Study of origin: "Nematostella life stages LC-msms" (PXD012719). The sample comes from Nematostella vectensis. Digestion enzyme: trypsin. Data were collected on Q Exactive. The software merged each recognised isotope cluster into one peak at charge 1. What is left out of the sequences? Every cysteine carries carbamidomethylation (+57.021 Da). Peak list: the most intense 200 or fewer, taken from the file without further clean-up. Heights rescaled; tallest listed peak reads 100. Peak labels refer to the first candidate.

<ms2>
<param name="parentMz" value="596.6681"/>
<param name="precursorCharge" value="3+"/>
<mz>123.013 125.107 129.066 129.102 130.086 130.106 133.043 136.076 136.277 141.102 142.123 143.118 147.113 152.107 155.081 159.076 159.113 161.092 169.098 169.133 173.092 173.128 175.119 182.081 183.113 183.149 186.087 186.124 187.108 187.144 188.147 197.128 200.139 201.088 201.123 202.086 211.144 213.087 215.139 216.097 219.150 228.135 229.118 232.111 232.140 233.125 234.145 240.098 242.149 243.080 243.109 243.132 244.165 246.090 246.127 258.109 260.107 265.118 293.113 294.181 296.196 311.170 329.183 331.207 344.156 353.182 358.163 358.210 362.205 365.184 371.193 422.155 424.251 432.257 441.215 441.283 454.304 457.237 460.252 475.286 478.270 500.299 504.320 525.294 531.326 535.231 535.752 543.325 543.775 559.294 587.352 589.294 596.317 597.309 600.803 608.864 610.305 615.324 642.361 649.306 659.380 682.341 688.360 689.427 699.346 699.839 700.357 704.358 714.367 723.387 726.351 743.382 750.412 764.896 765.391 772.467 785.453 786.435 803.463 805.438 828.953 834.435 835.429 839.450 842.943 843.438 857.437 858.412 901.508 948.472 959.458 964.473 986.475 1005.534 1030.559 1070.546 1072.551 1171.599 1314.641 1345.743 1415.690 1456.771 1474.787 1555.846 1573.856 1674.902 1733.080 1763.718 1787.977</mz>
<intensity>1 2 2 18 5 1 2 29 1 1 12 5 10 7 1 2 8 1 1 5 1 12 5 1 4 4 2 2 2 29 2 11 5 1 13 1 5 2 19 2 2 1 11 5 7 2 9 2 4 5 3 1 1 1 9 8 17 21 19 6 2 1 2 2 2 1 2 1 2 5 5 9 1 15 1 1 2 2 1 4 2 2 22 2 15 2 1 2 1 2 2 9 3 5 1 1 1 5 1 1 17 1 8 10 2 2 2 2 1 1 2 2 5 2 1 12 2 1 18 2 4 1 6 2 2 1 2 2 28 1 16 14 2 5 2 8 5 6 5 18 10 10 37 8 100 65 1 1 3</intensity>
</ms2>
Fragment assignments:
* 147.113 = y1 +K
* 294.181 = y2 +F
* 504.320 = y4 +PL
* 689.427 = y6 +GK
* 1345.743 = y11
* 1474.787 = y12 +E
* 1573.856 = y13 +V
* 1674.902 = y14 +T
* 215.139 = b2 +LT
* 857.437 = b7
* 129.102 = y1-H2O
* 130.086 = y1-NH3
* 1456.771 = y12-H2O
* 1555.846 = y13-H2O
* 828.953 = y14-H2O 2+
* 197.128 = b2-H2O
* 296.196 = b3-H2O
* 187.144 = a2
* 1787.977 = precursor
* 358.163 = int(VEE)
* 358.210 = int(PLF)
* 130.106 = y1-H2O M+1
* 188.147 = a2 M+1
Best match: LTVEERELEGKPLFK
Assignment confidence: high, 99%
Modifications: none | Theoretical neutral mass: 1786.9829 Da | Precursor mass error: -0.2 ppm | Species: Nematostella vectensis